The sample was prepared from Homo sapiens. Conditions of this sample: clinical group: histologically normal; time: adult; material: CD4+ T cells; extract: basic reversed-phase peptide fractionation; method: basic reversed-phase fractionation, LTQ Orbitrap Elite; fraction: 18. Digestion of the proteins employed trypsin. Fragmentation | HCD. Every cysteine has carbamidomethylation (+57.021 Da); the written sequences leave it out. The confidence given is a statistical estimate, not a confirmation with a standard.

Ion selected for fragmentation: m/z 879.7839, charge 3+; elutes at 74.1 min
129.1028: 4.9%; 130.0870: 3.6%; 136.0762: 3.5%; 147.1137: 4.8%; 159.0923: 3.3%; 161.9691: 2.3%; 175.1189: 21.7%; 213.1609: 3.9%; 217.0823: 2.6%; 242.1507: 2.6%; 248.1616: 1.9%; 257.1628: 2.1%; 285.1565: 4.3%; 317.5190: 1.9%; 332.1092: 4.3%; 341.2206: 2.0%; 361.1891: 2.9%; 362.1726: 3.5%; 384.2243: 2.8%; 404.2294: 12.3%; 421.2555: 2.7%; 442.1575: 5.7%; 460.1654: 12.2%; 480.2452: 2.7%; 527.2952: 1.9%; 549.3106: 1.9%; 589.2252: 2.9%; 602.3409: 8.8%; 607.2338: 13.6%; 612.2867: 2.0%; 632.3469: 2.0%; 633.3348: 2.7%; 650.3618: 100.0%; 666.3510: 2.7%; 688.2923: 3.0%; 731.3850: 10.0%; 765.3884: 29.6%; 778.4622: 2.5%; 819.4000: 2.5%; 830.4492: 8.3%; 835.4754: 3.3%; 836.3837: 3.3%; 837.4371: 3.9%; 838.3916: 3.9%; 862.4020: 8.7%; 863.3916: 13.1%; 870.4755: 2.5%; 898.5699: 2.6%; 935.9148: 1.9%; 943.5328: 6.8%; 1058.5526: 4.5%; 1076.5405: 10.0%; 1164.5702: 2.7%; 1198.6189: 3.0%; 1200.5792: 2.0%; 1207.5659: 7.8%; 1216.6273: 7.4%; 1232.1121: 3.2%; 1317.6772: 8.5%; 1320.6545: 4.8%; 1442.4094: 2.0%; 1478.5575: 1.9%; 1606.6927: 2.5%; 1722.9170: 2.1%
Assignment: [+43.0058]-LQVEHPVTEMITGTDLVEWQLR
Probability: 99%
Mods: carbamylation on the N-terminus; Chemical formula: C116H185N31O37S; Monoisotopic mass: 2636.3268 Da; Matched intensity: 29%; Precursor neutral mass: 2636.330 Da; Stretches of unproven order: L1-Q2, E4-E9, G13-T14, W19-L21
Ion assignments: 129.1028: a1 | 159.0923: imm. W | 175.1189: y1 | 257.1628: a2 | 285.1565: b2 | 384.2243: b3 | 602.3409: y4 | 731.3850: y5 | 830.4492: y6 | 943.5328: y7 | 1058.5526: y8 | 1076.5405: b9 | 1198.6189: y10-H2O | 1207.5659: b10 | 1216.6273: y10 | 1232.1121: b21++ | 1317.6772: y11 | 1320.6545: b11